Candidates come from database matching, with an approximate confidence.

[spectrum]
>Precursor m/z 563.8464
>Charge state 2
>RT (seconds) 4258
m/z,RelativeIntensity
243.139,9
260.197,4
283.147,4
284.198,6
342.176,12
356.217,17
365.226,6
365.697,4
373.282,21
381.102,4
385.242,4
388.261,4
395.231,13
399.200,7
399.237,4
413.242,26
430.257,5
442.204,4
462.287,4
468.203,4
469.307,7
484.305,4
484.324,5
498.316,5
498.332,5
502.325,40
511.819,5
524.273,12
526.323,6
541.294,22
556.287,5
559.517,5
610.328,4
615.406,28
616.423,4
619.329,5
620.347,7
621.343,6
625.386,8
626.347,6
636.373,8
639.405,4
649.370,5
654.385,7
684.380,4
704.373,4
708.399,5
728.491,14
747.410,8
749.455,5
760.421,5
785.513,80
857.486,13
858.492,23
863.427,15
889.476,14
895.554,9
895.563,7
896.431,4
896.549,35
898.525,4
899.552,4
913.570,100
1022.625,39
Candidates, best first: {"NVQGIIEILK": "almost certain, 99%"}
Modified residues: none
Chemical formula: C51H91N13O15
Monoisotopic mass: 1125.6758 Da
Precursor mass error: +2.2 ppm
Explained intensity: 53%
Bonds covered: 7 of 9
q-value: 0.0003
Taxon: Homo sapiens
Observed mass: 1125.678 Da
Order not fixed by the main ion series: N1-V2, L9-K10
Ion assignments: {"913.570": "y8", "785.513": "y7", "502.325": "y4", "896.549": "y8-NH3", "615.406": "y5", "413.242": "int. GIIE", "373.282": "y3", "356.217": "int. IIE", "728.491": "y6", "342.176": "b3", "895.563": "y8-H2O", "399.200": "b4", "284.198": "int. GII", "498.316": "y9-NH3++", "260.197": "y2"}

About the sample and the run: The sample was sourced from Homo sapiens. Sample conditions: material: cerebral cortex; clinical group: chronic traumatic encephalopathy; extract: sarkosyl-insoluble fraction. Digestion was done with trypsin. The mass spectrometer was timsTOF Pro.